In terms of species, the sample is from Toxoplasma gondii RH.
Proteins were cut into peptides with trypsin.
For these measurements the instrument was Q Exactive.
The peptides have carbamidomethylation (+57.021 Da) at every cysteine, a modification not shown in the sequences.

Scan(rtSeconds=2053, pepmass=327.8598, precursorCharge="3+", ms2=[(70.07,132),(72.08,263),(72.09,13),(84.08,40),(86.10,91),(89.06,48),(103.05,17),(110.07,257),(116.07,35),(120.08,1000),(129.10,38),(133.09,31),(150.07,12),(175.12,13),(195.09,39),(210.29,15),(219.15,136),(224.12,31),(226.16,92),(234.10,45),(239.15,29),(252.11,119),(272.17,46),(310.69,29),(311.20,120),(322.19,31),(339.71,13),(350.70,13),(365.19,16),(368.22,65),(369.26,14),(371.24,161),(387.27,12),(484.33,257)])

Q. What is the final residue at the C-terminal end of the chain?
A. That is proline (P).

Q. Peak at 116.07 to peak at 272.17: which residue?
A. Between the peaks lies a gap of 156.10, matching arginine (R), for which the residue mass is 156.10.

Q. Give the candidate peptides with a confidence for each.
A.
- FVGGHLVRP (confidence 0.99)

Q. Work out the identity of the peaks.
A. 120.08 (imm. F); 72.08 (imm. V); 484.33 (y4); 110.07 (imm. H); 371.24 (y3); 219.15 (a2); 70.07 (imm. P); 311.20 (y5++); 252.11 (int. GGH); 86.10 (imm. L/I); 368.22 (y7++); 272.17 (y2); 195.09 (int. GH); 116.07 (y1); 322.19 (precursor-NH3+++); 365.19 (int. GGHL); 369.26 (int. LVR); 339.71 (y6++)

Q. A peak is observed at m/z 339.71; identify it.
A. That's y6++ at m/z 339.71, in other words the last 6 residues (GHLVRP), charge 2+.

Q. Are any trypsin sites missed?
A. Zero missed sites.